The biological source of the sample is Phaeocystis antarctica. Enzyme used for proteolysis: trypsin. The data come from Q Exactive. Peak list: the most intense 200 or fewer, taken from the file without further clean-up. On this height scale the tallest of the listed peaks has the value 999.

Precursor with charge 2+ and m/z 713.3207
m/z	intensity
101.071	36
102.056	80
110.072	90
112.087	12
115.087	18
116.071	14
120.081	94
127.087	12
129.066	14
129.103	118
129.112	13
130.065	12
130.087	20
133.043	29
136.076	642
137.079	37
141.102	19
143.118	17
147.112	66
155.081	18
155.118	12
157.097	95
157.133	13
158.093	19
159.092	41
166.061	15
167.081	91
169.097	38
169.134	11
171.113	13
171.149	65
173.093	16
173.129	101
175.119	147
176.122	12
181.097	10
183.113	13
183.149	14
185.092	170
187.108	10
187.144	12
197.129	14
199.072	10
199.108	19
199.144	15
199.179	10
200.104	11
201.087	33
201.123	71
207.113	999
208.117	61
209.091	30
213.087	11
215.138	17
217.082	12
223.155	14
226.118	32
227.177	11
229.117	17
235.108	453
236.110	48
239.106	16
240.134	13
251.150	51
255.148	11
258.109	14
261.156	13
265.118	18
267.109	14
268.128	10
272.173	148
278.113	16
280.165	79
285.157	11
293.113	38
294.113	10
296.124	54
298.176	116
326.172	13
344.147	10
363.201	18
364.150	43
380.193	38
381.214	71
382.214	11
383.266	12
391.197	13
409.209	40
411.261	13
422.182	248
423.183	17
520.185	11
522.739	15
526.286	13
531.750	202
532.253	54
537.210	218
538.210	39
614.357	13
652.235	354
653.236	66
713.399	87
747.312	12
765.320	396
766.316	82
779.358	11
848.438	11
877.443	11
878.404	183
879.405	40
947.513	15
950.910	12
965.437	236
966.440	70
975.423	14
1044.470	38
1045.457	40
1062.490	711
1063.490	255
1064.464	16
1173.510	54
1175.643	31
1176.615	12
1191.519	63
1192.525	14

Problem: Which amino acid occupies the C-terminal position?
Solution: Residue: arginine (R).

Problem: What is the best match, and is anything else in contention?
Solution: AYEPSLLDDSC[+57.0215]R [confident, 99%]

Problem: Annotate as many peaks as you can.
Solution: 102.06: imm E, 112.09: imm R-NH3, 133.04: imm C(cam), 136.08: imm Y, 137.08: imm Y M+1, 157.10: PS-CO internal, 158.09: y1-NH3, 167.08: PS-H2O internal, 173.13: SL-CO internal, 175.12: y1, 176.12: y1 M+1, 183.11: SL-H2O internal, 185.09: PS internal, 199.18: LL-CO internal, 201.12: SL internal, 207.11: a2, 208.12: a2 M+1, 227.18: LL internal, 229.12: LD internal, 235.11: b2, 236.11: b2 M+1, 265.12: YE-CO internal, 280.17: PSL-H2O internal, 293.11: YE internal, 294.11: YE internal M+1, 298.18: PSL internal, 344.15: LDD internal, 364.15: b3, 411.26: PSLL internal, 422.18: y3, 423.18: y3 M+1, 520.19: y4-NH3, 522.74: y9-H2O++, 526.29: PSLLD internal, 531.75: y9++, 532.25: y9++ M+1, 537.21: y4, 538.21: y4 M+1, 652.24: y5, 653.24: y5 M+1, 747.31: y6-H2O, 765.32: y6, 766.32: y6 M+1, 878.40: y7, 879.41: y7 M+1, 965.44: y8, 966.44: y8 M+1, 1044.47: y9-H2O, 1045.46: y9-NH3, 1062.49: y9, 1063.49: y9 M+1

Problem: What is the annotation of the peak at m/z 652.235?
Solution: m/z 652.235 corresponds to y5, i.e. the last 5 residues (DDSCR), charge 1+.

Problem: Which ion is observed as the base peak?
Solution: m/z 207.113 = a2; the first 2 residues (AY), charge 1+, minus CO.